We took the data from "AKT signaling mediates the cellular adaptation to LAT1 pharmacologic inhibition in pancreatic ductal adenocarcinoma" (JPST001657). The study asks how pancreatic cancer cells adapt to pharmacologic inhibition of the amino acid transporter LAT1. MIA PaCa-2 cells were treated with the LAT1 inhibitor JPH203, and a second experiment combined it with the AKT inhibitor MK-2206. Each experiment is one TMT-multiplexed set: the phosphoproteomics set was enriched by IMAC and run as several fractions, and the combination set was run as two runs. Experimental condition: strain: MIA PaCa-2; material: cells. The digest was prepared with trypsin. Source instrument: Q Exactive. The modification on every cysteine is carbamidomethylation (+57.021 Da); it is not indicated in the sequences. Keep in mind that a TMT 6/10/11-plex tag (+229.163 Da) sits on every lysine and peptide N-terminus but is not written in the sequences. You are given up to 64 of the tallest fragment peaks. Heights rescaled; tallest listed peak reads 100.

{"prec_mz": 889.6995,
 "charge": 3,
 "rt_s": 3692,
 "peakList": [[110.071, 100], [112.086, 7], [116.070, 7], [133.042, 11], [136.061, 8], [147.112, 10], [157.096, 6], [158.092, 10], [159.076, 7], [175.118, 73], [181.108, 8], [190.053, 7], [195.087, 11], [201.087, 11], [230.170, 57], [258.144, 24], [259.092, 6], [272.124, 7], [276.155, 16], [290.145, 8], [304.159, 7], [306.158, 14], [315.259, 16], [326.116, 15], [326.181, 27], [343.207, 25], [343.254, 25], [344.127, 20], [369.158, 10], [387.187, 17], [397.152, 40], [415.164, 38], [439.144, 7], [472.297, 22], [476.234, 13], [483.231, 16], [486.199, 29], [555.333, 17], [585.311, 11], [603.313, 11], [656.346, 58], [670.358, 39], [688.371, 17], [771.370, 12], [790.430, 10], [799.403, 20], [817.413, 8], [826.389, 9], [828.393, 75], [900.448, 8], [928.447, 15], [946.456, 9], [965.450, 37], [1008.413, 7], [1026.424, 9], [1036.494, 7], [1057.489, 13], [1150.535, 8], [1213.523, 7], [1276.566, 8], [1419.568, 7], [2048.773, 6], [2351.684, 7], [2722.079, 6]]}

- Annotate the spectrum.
  110.071: imm(H)
828.393: y8
175.118: y1
656.346: y6
230.170: whole tag
670.358: b4-H3PO4
965.450: y9
326.181: y3-NH3
343.254: b1
343.207: y3
472.297: b2
799.403: b5-H3PO4
555.333: b3-H3PO4
483.231: y9^2
315.259: a1
928.447: b6-H3PO4
1057.489: b7-H3PO4
771.370: y7
585.311: y5
133.042: imm(C(cam))
195.087: int HG
158.092: y1-NH3
1026.424: b6
1150.535: y11
1008.413: b6-H2O
1036.494: y10
1419.568: b10-H3PO4
112.086: imm(R-NH3)
259.092: int EE

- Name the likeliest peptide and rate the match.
  IET(+79.97)DEEESCDNAHGDANQPAR
Confidence in the match: 95%
Close rivals: none

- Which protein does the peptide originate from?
  Remodeling and spacing factor 1 (RSF1, Q96T23), residues 1303 to 1323.